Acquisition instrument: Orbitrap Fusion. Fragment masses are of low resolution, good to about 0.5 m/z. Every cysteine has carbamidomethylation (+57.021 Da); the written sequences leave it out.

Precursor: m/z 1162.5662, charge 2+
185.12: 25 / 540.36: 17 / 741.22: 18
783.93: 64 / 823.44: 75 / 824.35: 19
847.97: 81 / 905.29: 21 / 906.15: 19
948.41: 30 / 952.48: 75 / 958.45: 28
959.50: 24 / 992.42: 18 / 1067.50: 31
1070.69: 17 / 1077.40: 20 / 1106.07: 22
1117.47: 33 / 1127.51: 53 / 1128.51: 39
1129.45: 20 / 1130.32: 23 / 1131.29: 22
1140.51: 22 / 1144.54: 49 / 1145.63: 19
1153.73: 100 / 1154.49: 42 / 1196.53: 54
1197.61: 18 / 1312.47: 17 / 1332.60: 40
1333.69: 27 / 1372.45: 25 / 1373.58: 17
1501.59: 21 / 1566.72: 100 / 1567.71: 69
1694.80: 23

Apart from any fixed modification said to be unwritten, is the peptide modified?
Yes, the peptide bears a heavy SILAC label on K11 and a heavy SILAC label on R22.

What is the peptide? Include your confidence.
IGNTEDGAPHK(+8)EDEPSVGQVAR(+10), 99%

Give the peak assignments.
185.12 (y1+) | 540.36 (y5+) | 741.22 (b8-NH3+) | 783.93 (y14++) | 823.44 (y8+) | 824.35 (y8+ isotope) | 847.97 (y16++) | 905.29 (y17++) | 952.48 (y9+) | 992.42 (b10+) | 1067.50 (y10+) | 1070.69 (b21++) | 1077.40 (y20++) | 1106.07 (y21++) | 1153.73 (parent-H2O++) | 1196.53 (y11+) | 1197.61 (y11+ isotope) | 1332.60 (y12+) | 1333.69 (y12+ isotope) | 1372.45 (b13+) | 1373.58 (b13+ isotope) | 1501.59 (b14+) | 1566.72 (y14+) | 1567.71 (y14+ isotope) | 1694.80 (y16+)

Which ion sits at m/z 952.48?
m/z 952.48: y9+, the last 9 residues (EPSVGQVAR), charge 1+.

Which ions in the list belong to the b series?
b10, b13, b14 and b21.

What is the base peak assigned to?
The ion parent-H2O++ accounts for m/z 1153.73: the whole peptide after loss of water.

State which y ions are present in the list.
y1, y5, y8, y9, y10, y11, y12, y14, y16, y17, y20 and y21.